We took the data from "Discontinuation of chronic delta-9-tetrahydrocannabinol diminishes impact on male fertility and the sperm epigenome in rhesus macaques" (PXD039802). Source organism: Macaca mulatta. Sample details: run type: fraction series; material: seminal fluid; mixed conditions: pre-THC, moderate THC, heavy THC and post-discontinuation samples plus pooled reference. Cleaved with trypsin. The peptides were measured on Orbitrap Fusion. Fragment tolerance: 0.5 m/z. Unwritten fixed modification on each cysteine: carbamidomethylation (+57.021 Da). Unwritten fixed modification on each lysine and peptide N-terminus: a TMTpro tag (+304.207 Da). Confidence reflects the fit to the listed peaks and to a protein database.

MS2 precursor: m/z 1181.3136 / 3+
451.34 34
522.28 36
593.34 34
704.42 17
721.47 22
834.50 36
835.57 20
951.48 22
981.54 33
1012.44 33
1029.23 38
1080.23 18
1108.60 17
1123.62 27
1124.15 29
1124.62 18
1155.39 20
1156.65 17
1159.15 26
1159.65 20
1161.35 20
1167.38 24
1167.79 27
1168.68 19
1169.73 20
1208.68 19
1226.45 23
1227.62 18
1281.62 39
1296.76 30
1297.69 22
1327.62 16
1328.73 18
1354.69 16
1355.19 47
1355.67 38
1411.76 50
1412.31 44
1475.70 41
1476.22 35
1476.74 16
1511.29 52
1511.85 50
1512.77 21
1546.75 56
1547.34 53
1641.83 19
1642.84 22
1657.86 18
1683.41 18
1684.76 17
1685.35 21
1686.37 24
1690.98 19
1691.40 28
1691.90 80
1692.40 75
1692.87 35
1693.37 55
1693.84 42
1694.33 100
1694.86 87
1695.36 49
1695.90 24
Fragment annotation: y1 +K 451.34, y2 +A 522.28, y3 +A 593.34, y4 +Q 721.47, y5 +L 834.50, y6 +F 981.54, y7 +W 1167.79, y8 +E 1296.76, y11^2+ +TAK 951.48, y14^2+ +NAE 1108.60, b6 1012.44, b9 +TIT 1327.62, b12 +NAE 1641.83, b15^2+ +TAK 1123.62, b17^2+ +EW 1281.62, b18^2+ +F 1355.19, b20^2+ +LQ 1475.70, b21^2+ +A 1511.29, b22^2+ +A 1546.75, y4-NH3 704.42, b8-H2O 1208.68, y5 isotope 835.57, y7 isotope 1168.68, y8 isotope 1297.69, b12 isotope 1642.84
First choice: TFTTQETITNAETAKEWFLQAAK - confident, 99%
Formula: C142[13C]21H256N32[15N]6O48
Calculated mass: 3540.9286 Da
Precursor error: -2.7 ppm
Cleavages seen: 11 of 22
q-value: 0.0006
Species: Macaca mulatta
Residues whose order the peaks leave open: T1-E6, T7-T9, N10-E12, T13-K15